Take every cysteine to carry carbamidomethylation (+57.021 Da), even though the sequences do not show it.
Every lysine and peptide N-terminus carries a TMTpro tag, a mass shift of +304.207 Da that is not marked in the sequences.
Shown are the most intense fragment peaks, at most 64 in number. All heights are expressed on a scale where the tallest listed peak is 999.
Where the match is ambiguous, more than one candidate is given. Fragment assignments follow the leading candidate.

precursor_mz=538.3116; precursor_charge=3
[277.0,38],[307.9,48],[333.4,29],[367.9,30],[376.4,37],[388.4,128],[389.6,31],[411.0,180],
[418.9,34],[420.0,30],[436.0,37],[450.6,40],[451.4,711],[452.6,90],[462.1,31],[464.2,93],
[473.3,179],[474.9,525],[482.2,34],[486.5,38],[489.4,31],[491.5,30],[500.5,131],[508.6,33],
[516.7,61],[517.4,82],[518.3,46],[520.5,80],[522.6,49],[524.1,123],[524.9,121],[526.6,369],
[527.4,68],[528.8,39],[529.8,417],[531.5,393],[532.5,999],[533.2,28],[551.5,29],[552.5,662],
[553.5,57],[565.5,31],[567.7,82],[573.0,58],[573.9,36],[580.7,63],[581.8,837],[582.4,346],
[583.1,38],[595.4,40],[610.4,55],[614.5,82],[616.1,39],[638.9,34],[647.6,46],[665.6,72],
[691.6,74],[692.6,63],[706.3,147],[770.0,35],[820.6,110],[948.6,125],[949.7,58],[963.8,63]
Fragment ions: 451.4 y(1) +K, 552.5 y(2) +T, 665.6 y(3) +L, 691.6 b(3) +EWA, 820.6 b(4) +E, 411.0 b(4)^2+, 948.6 b(5) +Q, 474.9 b(5)^2+, 531.5 b(6)^2+ +L, 581.8 b(7)^2+ +T, 647.6 y(3)-H2O, 388.4 y(4)-H2O^2+, 532.5 precursor-H2O^3+, 452.6 y(1) isotope, 553.5 y(2) isotope, 949.7 b(5) isotope
Possible identities:
#1 EWAEQLTK - 95%
Mods: only the fixed ones
Calculated mass: 1611.9118 Da
Precursor error: +0.8 ppm
Share of listed intensity explained: 58%
Taxon: Homo sapiens
Stretches of unproven order: E1-A3

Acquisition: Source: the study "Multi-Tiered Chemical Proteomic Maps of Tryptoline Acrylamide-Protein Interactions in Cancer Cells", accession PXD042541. Sample organism: Homo sapiens. Recorded for this sample: strain: Ramos; material: cells. The digesting enzyme was trypsin. Fragment ions were generated by CID. Low-resolution MS/MS; allow 0.5 m/z on fragment masses.